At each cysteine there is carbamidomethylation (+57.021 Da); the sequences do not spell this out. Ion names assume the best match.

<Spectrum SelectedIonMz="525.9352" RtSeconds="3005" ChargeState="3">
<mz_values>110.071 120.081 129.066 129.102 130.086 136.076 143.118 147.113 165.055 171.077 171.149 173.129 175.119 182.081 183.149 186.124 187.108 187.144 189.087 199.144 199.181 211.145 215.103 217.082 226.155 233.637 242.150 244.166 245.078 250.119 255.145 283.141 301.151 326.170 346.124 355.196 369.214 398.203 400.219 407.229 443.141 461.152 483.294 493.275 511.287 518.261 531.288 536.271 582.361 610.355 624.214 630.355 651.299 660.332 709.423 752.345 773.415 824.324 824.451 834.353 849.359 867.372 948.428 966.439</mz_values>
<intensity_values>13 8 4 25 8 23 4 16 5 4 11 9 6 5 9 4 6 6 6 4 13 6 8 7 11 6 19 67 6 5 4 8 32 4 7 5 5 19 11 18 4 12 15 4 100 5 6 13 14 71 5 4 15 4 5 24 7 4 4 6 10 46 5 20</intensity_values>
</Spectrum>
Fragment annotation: 147.113: y1 +K, 244.166: y2 +P, 407.229: y3 +Y, 536.271: y4 +E, 651.299: y5 +D, 752.345: y6 +T, 867.372: y7 +D, 966.439: y8 +V, 186.124: b2 +KG, 301.151: b3 +D, 398.203: b4 +P, 511.287: b5 +I, 610.355: b6 +V, 709.423: b7 +V, 824.451: b8 +D, 129.102: y1-18, 130.086: y1-17, 226.155: y2-18, 518.261: y4-18, 849.359: y7-18, 948.428: y8-18, 283.141: b3-18, 493.275: b5-18, 483.294: a5, 582.361: a6, 171.149: internal VV-28, 183.149: internal PI-28, 187.108: internal VD-28, 189.087: internal DT-28, 199.144: internal VV, 211.145: internal PI, 215.103: internal VD, 217.082: internal DT, 245.078: internal DE, 326.170: internal DPI, 346.124: internal TDE, 461.152: internal DTDE, 136.076: imm(Y)
Sequences that fit:
#1 KGDPIVVDTDEYPK: secure
Mods: none; Formula: C70H110N16O25; Mass error: +0.6 ppm; Explained intensity: 80%; Precursor neutral mass: 1574.784 Da; Residues the ladder does not order: K1-G2

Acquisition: Digestion of the proteins employed trypsin. Mass spectrometer: Orbitrap Exploris 480. Fragmentation method: HCD.